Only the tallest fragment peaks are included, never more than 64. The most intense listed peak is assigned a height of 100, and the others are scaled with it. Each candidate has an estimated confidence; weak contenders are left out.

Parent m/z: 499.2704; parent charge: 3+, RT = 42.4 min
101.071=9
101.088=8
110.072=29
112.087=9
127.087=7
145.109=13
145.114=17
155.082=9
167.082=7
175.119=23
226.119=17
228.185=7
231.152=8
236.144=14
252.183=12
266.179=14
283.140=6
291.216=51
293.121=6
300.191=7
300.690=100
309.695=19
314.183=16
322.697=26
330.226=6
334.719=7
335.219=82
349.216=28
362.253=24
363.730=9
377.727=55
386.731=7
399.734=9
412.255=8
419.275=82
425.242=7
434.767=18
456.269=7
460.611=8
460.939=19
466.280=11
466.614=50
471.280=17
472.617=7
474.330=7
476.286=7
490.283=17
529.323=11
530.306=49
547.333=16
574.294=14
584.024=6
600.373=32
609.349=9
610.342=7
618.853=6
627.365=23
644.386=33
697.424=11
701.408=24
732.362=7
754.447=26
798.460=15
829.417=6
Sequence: (itraq4)-GK(itraq4)GS(ph)PGPQGAK(itraq4) (99%)
Formula: C53[13C]9H107N17[15N]3O20P | Precursor mass error: -1.8 ppm | Intensity explained: 64% | Observed mass: 1494.789 Da | Order not fixed by the main ion series: G1-K2
Assignments: y1+ at 291.216 | y2+ at 362.253 | y3+ at 419.275 | y4+ at 547.333 | y5+ at 644.386 | y5++ at 322.697 | y6+ at 701.408 | y7+ at 798.460 | y7++ at 399.734 | b2+ at 474.330 | b3++ at 266.179 | y4-H2O+ at 529.323 | y4-NH3+ at 530.306 | y5-NH3+ at 627.365 | y5-NH3++ at 314.183 | b4-H3PO4+ at 600.373 | b4-H3PO4++ at 300.690 | b5-H3PO4+ at 697.424 | b5-H3PO4++ at 349.216 | b6-H3PO4+ at 754.447 | b6-H3PO4++ at 377.727 | b8-H3PO4++ at 490.283 | p-H3PO4+++ at 466.614 | int. PG-CO at 127.087 | int. PG at 155.082 | int. PQ at 226.119 | int. GPQ at 283.140 | int. K(itraq4)G at 330.226 | imm(Q) at 101.071 | cleaved tag at 145.109

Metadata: Sample organism: Mus musculus. Experimental condition: material: primary astrocytes; extract: singly phosphorylated peptides; fraction: 2. The protease used was trypsin. Instrument = Q Exactive.